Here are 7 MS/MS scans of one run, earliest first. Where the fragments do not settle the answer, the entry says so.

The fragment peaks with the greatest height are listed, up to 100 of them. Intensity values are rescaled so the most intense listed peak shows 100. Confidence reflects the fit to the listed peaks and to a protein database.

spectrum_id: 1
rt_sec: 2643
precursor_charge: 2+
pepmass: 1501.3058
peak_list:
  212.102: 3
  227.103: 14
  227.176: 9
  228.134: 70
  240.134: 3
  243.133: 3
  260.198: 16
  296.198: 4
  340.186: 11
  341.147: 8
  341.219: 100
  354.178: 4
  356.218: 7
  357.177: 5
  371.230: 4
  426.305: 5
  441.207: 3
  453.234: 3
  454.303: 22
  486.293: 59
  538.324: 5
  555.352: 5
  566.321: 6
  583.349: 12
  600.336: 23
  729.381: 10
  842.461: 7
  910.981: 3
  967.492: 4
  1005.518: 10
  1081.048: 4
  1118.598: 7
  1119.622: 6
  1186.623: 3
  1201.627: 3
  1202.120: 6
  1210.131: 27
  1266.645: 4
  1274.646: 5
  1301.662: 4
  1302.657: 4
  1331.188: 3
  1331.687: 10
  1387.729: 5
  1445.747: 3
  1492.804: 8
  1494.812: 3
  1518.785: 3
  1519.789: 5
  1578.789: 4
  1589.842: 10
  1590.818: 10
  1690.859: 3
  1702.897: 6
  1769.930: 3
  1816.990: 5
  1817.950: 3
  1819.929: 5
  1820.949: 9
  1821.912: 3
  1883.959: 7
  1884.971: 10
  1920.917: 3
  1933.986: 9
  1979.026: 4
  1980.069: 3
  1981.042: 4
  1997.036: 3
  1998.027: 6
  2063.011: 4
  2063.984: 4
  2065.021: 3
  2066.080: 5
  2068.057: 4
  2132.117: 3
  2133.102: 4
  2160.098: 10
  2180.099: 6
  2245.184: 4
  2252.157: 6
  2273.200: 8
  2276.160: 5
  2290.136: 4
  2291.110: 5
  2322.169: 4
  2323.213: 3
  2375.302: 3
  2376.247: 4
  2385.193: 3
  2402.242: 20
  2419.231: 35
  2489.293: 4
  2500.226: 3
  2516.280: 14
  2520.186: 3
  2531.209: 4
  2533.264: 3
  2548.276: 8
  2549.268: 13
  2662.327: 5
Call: (+57.02)-GLLIEPAANSYLLAERDIYLENPEIK
Match confidence: likely
Could also be: none
Ions assigned: b3 341.219 | b2 228.134 | y4 486.293 | y21 2419.231 | y21++ 1210.131 | y5 600.336 | b4 454.303 | b21 2402.242 | y2 260.198 | b22 2516.280 | internal EP 227.103 | y22 isotope 2549.268 | b5 583.349 | internal IEP 340.186 | y6 729.381 | b17 isotope 1884.971 | b19 2160.098 | y8 1005.518 | y13 1589.842 | internal LL 227.176 | b20 2273.200 | y22 2548.276 | internal ENP 341.147 | p-NH3++ 1492.804 | internal LIE 356.218 | b17 1883.959 | y7 842.461 | y9 1118.598 | y14 1702.897 | b18 isotope 1998.027 | y18 2180.099 | b21++ isotope 1202.120 | y12 isotope 1519.789 | y17 2066.080 | a4 426.305 | y22++ 1274.646 | a5 555.352 | y24++ 1387.729 | internal LEN 357.177 | internal PAAN 354.178 | y20 2322.169 | y16 1979.026 | y3-H2O 371.230 | internal PAANS 441.207 | y12 1518.785 | internal IE 243.133 | b21++ 1201.627 | internal NP 212.102 | b21-NH3 2385.193 | b18-NH3 1980.069 | b11 1186.623 | y23++ 1331.188 | internal PAA 240.134 | b18 1997.036

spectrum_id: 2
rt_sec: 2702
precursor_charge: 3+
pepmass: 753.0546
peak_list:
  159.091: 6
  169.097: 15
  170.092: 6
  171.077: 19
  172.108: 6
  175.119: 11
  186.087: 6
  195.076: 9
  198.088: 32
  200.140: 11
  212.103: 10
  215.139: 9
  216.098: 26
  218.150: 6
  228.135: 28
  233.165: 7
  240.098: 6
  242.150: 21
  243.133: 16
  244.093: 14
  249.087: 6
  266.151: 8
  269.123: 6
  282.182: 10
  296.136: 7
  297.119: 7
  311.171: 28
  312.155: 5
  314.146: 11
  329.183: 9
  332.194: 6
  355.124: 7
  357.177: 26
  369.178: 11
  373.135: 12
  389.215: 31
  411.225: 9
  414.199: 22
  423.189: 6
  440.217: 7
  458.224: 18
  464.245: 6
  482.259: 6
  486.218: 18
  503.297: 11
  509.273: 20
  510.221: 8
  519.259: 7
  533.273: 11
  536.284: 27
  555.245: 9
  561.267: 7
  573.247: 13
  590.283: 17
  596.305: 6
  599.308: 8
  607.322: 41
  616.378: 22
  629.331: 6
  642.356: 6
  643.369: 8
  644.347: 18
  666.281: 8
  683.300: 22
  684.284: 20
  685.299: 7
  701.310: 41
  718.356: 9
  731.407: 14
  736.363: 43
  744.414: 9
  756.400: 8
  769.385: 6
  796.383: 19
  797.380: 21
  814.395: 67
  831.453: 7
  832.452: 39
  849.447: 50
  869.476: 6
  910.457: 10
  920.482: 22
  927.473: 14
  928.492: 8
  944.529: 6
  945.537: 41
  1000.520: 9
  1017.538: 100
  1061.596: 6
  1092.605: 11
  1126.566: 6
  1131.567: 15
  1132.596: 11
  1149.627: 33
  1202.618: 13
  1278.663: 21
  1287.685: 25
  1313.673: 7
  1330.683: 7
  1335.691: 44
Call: (+57.02)-GTLEDQIIQANPALEAFGNAK
Match confidence: toss-up
Could also be: none
Ions assigned: y10 1017.538 | b7 814.395 | y8 849.447 | y7 736.363 | b6 701.310 | y6 607.322 | b2-H2O 198.088 | y4 389.215 | b3-H2O 311.171 | y5 536.284 | internal DQI 357.177 | b2 216.098 | b6-H2O 683.300 | y9 920.482 | internal QI 242.150 | b6-NH3 684.284 | y10++ 509.273 | b7-H2O 796.383 | internal LEDQ 486.218 | b4 458.224 | internal LE 243.133 | internal PA 169.097 | internal DQ 244.093 | b8 927.473 | y12 1202.618 | b5 573.247 | internal EDQ 373.135 | y2-H2O 200.140 | internal QAN 314.146 | internal NP 212.103 | internal PAL 282.182 | b8-NH3 910.457 | b3 329.183 | y7-H2O 718.356 | y10-NH3 1000.520 | b5-H2O 555.245 | internal PALE 411.225 | internal TL 215.139 | internal EDQ-H2O 355.124 | y13 1330.683 | b4-H2O 440.217 | y5-NH3 519.259 | internal AN 186.087 | internal PALEA 482.259 | internal PALEAF 629.331 | y3 332.194 | b10 1126.566 | y2 218.150

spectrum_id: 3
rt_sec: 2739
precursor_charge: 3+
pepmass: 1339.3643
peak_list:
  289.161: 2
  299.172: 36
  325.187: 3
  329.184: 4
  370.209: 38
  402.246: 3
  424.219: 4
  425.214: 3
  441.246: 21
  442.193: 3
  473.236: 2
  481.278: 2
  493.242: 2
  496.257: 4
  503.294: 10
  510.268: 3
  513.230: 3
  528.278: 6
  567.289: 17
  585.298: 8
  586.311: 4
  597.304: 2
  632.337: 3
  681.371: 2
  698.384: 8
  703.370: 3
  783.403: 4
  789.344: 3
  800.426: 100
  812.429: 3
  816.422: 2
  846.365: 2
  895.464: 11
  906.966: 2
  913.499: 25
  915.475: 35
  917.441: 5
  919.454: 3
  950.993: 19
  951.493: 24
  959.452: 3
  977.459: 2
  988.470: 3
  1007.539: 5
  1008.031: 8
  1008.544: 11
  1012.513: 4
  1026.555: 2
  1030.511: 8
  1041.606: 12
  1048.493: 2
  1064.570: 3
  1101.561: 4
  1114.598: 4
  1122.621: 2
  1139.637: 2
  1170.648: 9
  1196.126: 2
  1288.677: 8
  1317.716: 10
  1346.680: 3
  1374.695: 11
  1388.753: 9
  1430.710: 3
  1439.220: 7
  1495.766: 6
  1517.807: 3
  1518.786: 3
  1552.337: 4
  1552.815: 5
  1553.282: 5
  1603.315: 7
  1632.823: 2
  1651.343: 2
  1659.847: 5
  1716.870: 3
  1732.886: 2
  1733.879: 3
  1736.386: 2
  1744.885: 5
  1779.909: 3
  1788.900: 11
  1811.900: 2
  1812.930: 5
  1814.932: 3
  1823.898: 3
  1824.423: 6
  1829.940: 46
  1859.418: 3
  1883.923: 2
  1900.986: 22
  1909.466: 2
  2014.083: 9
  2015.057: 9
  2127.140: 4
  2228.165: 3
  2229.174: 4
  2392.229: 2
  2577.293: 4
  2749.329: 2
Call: (+57.02)-AAVAASGLNTLLEGDGQYTLLAPTNEAFEKIPAETLNR
Match confidence: likely
Could also be: none
Ions assigned: y7 800.426 | y16 1829.940 | b4 370.209 | b3 299.172 | y16++ 915.475 | y17++ isotope 951.493 | y17 1900.986 | b5 441.246 | y17++ 950.993 | b7-H2O 567.289 | y9 1041.606 | b11-H2O 1008.544 | y25++ 1374.695 | b10-H2O 895.464 | y4 503.294 | y11 1317.716 | y10 1170.648 | y12 1388.753 | y18 2014.083 | b8 698.384 | b7 585.298 | y23++ 1288.677 | y26++ 1439.220 | b6 528.278 | y27++ 1495.766 | y30++ 1659.847 | y16-NH3 1812.930 | y18++ 1007.539 | y32++ 1744.885 | y7-NH3 783.403 | y20++ 1114.598 | y19 2127.140 | internal LNT 329.184 | internal PTNEA 513.230 | b6-H2O 510.268 | y13 1517.807 | y26-NH3++ 1430.710 | y34-H2O++ 1814.932 | y33-NH3++ 1779.909 | b9 812.429 | y3 402.246 | y6 703.370 | y15 isotope 1733.879 | y5 632.337 | internal PTNE 442.193 | b12-NH3 1122.621 | b12 1139.637 | y21++ 1196.126 | y16-NH3++ 906.966 | b11 1026.555 | y30-NH3++ 1651.343 | y15 1732.886 | y32-NH3++ 1736.386 | y14++ 816.422 | y2 289.161

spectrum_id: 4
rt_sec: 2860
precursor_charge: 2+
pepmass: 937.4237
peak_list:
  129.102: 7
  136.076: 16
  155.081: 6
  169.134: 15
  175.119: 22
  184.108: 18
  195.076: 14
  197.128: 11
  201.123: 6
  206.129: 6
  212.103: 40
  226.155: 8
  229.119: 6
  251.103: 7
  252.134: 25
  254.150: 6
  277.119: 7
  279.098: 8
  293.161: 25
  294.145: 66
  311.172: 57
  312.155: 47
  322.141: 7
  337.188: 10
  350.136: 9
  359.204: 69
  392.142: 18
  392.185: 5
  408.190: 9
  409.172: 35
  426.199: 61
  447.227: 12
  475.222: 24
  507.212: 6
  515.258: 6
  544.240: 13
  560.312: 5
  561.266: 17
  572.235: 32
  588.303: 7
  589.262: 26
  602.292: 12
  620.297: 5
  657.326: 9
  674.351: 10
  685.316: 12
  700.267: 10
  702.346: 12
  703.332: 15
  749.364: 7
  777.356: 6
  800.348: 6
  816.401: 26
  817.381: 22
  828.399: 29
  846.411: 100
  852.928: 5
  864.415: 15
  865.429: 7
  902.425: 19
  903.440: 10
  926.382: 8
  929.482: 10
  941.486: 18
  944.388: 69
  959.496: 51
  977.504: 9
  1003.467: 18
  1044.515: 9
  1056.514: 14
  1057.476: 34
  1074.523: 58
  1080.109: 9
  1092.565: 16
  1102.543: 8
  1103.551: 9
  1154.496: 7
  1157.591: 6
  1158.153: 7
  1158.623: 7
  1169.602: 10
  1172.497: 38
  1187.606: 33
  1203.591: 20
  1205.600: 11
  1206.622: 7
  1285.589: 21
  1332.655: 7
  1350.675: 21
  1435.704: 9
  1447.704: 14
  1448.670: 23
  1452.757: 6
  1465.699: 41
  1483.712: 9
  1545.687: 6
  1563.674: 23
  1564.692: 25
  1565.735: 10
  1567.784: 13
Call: NPVDYIDLPFSSS(+79.97)PSR
Match confidence: very likely
Could also be: NPVDYIDLPFSS(+79.97)SPSR - long shot
Precursor error: +1.8 ppm | Cleavages seen: 10 of 15 | Order not fixed by the main ion series: N1-P2, P9-F10, S11-S13, P14-S15
Ions assigned for the leading candidate: y8-H3PO4 846.411 | y8 944.388 | y3 359.204 | b3-NH3 294.145 | b4 426.199 | y10-H3PO4 1074.523 | b3 311.172 | y9-H3PO4 959.496 | internal PVD 312.155 | y13-H3PO4 1465.699 | b2 212.103 | y10 1172.497 | b4-NH3 409.172 | y9 1057.476 | y11-H3PO4 1187.606 | b5-NH3 572.235 | b5 589.262 | b3-H2O 293.161 | internal PVDY 475.222 | y13 1563.674 | b7 817.381 | y1 175.119 | y12-H3PO4 1350.675 | y11 1285.589 | a2 184.108 | a5 561.266 | immonium Y 136.076 | internal PV-CO 169.134 | internal PVDYID 703.332 | b2-NH3 195.076 | b6-NH3 685.316 | y6-H3PO4 602.292 | b6 702.346 | internal PV 197.128 | a6 674.351 | y6 700.267 | b4-H2O 408.190 | y8-H2O 926.382 | internal DY 279.098 | y10-H2O 1154.496 | internal PVDYI 588.303 | internal FSS 322.141 | y7-H3PO4 749.364 | internal DY-CO 251.103 | internal ID-CO 201.123 | internal DYID 507.212 | b7-NH3 800.348 | y5-H3PO4 515.258 | internal ID 229.119 | internal DYI 392.185

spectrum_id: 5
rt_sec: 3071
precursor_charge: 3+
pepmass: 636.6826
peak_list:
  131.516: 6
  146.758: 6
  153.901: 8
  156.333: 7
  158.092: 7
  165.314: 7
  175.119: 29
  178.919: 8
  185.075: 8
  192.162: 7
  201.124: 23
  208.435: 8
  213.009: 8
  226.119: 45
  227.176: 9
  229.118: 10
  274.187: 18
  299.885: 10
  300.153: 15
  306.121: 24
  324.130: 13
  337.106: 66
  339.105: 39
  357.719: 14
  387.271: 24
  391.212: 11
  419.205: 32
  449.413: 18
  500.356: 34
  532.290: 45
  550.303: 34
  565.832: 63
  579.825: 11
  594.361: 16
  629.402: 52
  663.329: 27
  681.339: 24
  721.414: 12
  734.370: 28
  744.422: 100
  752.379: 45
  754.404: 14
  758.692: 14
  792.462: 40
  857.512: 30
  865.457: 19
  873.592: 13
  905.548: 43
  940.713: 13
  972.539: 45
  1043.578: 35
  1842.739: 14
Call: EH(+57.02)LLMALADLDELLVR
Match confidence: long shot
Could also be: (+57.02)-EHLLMALADLDELLVR - long shot
Ions assigned for the leading candidate: y6 744.422 | y5 629.402 | b6 752.379 | b4-H2O 532.290 | y8 972.539 | y9 1043.578 | b4 550.303 | y4 500.356 | b3-H2O 419.205 | y7 857.512 | y1 175.119 | b6-H2O 734.370 | b5-H2O 663.329 | b2-H2O 306.121 | b5 681.339 | y3 387.271 | internal DL-CO 201.124 | b7 865.457 | y2 274.187 | b2 324.130 | internal DL 229.118 | internal LL 227.176 | y1-NH3 158.092

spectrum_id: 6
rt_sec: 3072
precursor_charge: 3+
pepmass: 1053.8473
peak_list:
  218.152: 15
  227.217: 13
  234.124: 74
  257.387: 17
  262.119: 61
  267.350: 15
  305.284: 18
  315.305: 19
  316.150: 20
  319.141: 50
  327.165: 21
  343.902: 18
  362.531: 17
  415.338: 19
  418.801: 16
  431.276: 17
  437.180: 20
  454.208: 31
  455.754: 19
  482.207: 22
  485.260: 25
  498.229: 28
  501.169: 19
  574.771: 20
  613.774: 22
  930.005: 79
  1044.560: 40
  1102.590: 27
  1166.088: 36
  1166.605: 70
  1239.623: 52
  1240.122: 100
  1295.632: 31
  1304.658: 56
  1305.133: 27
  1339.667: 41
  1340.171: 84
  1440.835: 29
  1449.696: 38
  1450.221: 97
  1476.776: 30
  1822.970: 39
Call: (+57.02)-GFGYAEFEDLDSLLSALSLNEESLGNRR
Match confidence: long shot
Could also be: none
Ions assigned: y22++ isotope 1240.122 | y24++ isotope 1340.171 | y17++ 930.005 | a2 234.124 | b2 262.119 | y22++ 1239.623 | b3 319.141 | y24++ 1339.667 | y26++ 1449.696 | y21++ 1166.088 | a4 454.208 | y23-NH3++ 1295.632 | y4-NH3 485.260 | b4 482.207 | internal LDS 316.150

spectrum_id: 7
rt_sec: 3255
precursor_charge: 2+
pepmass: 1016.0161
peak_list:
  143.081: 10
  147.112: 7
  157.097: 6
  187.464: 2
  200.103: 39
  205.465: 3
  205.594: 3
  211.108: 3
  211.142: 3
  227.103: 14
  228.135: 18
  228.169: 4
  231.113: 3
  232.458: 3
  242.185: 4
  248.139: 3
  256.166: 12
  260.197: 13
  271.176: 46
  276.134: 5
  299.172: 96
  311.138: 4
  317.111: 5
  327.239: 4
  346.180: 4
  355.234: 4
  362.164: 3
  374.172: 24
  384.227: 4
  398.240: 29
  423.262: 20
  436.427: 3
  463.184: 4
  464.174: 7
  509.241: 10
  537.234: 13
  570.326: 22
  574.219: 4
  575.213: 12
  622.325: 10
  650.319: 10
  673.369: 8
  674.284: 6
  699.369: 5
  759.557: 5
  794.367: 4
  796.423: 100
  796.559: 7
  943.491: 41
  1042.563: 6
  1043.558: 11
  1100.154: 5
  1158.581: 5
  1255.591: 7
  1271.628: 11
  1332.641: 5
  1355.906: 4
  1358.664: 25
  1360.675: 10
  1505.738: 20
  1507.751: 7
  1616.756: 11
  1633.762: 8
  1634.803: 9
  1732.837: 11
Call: (+43.01)-VGVVQFSNDVFPEFYLK
Match confidence: very likely
Could also be: none
Precursor error: +1.3 ppm | Cleavages seen: 15 of 16 | Order not fixed by the main ion series: N8-D9
Ions assigned: y6 796.423 | b3 299.172 | a3 271.176 | y7 943.491 | b2 200.103 | b4 398.240 | y11 1358.664 | internal FPE 374.172 | y4 570.326 | y12 1505.738 | y3 423.262 | internal VQ 228.135 | internal PE 227.103 | y2 260.197 | internal PEFY 537.234 | internal GVV 256.166 | y13-NH3 1616.756 | y10 1271.628 | y14 1732.837 | internal PEFYL 650.319 | b1 143.081 | y13 1633.762 | b6 673.369 | y1 147.112 | internal FSND 464.174 | internal GV 157.097 | y8 1042.563 | y5 699.369 | b12 1332.641 | internal SND 317.111 | internal QF 276.134 | internal FY 311.138 | y2-H2O 242.185 | internal QF-CO 248.139

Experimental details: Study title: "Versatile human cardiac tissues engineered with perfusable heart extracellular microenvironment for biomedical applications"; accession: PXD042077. The sample analysed here came from Sus scrofa domesticus. Proteins were cut into peptides with trypsin. Instrument: Q Exactive HF (fragmentation by HCD).